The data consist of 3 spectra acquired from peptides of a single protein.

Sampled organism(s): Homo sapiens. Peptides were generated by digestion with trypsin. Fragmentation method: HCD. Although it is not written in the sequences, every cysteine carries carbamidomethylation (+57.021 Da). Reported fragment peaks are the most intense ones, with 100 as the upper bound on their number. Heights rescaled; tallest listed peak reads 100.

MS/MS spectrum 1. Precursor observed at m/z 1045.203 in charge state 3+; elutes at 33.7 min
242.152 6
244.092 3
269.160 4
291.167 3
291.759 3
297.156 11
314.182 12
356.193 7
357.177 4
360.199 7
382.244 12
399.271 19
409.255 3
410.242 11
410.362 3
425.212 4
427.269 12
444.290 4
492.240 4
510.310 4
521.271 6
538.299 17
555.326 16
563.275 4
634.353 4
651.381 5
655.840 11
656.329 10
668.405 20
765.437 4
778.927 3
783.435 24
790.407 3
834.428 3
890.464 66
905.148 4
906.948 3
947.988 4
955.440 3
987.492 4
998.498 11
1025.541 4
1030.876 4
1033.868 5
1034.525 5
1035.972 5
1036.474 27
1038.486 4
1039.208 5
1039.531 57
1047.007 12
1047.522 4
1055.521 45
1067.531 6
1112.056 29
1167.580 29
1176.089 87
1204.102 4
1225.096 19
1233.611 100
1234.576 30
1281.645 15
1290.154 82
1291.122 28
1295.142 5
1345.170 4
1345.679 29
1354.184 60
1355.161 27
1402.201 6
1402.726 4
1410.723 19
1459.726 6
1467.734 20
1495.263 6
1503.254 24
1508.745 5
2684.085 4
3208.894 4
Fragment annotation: 360.199 [y3], 1067.531 [y9], 655.840 [y11(2+)], 890.464 [y15(2+)], 947.988 [y16(2+)], 998.498 [y17(2+)], 1055.521 [y18(2+)], 1112.056 [y19(2+)], 1176.089 [y20(2+)], 1233.611 [y21(2+)], 1290.154 [y22(2+)], 1354.184 [y23(2+)], 1410.723 [y24(2+)], 1467.734 [y25(2+)], 1503.254 [y26(2+)], 314.182 [b3], 427.269 [b4], 555.326 [b5], 668.405 [b6], 783.435 [b7], 1047.007 [y18-NH3(2+)], 1167.580 [y20-NH3(2+)], 1225.096 [y21-NH3(2+)], 1281.645 [y22-NH3(2+)], 1345.170 [y23-H2O(2+)], 1345.679 [y23-NH3(2+)], 1402.201 [y24-NH3(2+)], 297.156 [b3-NH3], 409.255 [b4-H2O], 410.242 [b4-NH3], 538.299 [b5-NH3], 269.160 [b5-H2O(2+)], 651.381 [b6-NH3], 765.437 [b7-H2O], 1025.541 [b18-NH3(2+)], 399.271 [a4], 1039.208 [parent-H2O(3+)], 1039.531 [parent-NH3(3+)], 242.152 [internal LQ], 244.092 [internal DQ], 356.193 [internal NLQ], 357.177 [internal QID]
Rank 1: KANLQIDQINTDLNLERSHAQKNENAR
Estimated confidence: firm, 99%

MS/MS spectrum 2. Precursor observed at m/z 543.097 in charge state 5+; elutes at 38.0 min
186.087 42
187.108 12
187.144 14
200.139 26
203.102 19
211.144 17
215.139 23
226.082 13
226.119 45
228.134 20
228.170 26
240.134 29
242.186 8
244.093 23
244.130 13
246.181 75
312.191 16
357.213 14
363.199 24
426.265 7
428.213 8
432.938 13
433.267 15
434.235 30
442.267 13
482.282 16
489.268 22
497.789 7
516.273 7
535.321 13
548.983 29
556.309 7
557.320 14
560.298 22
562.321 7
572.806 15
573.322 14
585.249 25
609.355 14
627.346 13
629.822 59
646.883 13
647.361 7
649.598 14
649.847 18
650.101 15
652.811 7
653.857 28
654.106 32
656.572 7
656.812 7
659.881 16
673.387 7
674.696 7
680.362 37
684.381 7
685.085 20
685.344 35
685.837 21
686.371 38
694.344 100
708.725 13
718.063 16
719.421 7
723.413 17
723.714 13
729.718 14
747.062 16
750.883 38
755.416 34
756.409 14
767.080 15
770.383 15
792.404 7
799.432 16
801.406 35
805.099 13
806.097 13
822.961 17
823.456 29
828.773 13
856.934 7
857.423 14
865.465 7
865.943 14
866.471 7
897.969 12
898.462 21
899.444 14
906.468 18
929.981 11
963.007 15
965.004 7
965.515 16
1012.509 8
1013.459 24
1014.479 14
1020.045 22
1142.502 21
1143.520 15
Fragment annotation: 246.181 [y2], 489.268 [y4], 560.298 [y5], 673.387 [y6], 572.806 [y10(2+)], 629.822 [y11(2+)], 694.344 [y12(2+)], 750.883 [y13(2+)], 801.406 [y14(2+)], 965.004 [y17(2+)], 686.371 [y18(3+)], 767.080 [y20(3+)], 805.099 [y21(3+)], 828.773 [y22(3+)], 228.170 [b2], 442.267 [b12(3+)], 1020.045 [b18(2+)], 680.362 [b18(3+)], 718.063 [b19(3+)], 357.213 [y3-H2O], 685.344 [y12-H2O(2+)], 685.837 [y12-NH3(2+)], 792.404 [y14-H2O(2+)], 856.934 [y15-NH3(2+)], 211.144 [b2-NH3], 428.213 [internal ANLE]
Rank 1: VKANLEKAKQTLENERGELANEVK
Estimated confidence: firm, 99%

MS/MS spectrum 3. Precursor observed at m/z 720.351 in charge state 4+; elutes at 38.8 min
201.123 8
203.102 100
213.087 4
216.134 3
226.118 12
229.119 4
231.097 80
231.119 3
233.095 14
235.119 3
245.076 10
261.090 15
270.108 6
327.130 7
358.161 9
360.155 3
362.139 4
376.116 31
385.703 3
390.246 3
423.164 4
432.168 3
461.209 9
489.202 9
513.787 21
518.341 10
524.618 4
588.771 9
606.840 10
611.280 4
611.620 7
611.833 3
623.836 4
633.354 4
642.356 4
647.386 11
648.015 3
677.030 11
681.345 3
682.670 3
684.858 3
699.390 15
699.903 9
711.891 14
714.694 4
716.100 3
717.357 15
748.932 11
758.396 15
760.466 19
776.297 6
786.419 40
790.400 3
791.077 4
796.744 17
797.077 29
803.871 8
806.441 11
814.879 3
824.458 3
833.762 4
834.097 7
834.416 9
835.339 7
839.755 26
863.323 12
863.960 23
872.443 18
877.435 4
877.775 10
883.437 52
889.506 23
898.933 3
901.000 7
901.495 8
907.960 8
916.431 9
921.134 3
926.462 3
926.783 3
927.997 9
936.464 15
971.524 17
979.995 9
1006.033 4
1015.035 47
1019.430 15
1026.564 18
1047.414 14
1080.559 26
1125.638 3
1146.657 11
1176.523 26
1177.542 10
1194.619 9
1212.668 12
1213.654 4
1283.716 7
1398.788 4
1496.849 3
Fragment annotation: 390.246 [y3], 518.341 [y4], 647.386 [y5], 760.466 [y6], 889.506 [y7], 1026.564 [y8], 513.787 [y8(2+)], 1125.638 [y9], 1212.668 [y10], 606.840 [y10(2+)], 699.390 [y12(2+)], 1496.849 [y13], 748.932 [y13(2+)], 806.441 [y14(2+)], 863.960 [y15(2+)], 927.997 [y16(2+)], 971.524 [y17(2+)], 648.015 [y17(3+)], 1015.035 [y18(2+)], 677.030 [y18(3+)], 1080.559 [y19(2+)], 758.396 [y20(3+)], 1194.619 [y21(2+)], 796.744 [y21(3+)], 839.755 [y22(3+)], 883.437 [y23(3+)], 926.462 [y24(3+)], 231.097 [b2], 362.139 [b3], 1006.033 [y18-H2O(2+)], 213.087 [b2-H2O], 203.102 [a2], 716.100 [parent-NH3(4+)], 201.123 [internal DL-CO], 216.134 [internal SK], 229.119 [internal DL], 233.095 [internal EM-CO], 245.076 [internal ED], 261.090 [internal EM], 358.161 [internal EDL], 376.116 [internal MED], 489.202 [internal MEDL], 797.077 [y21(3+) iso1]
Rank 1: TEMEDLMSSKDDVGKSVHELEKSKR
Estimated confidence: firm, 99%

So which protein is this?
Myosin-9 (MYH9, P35579).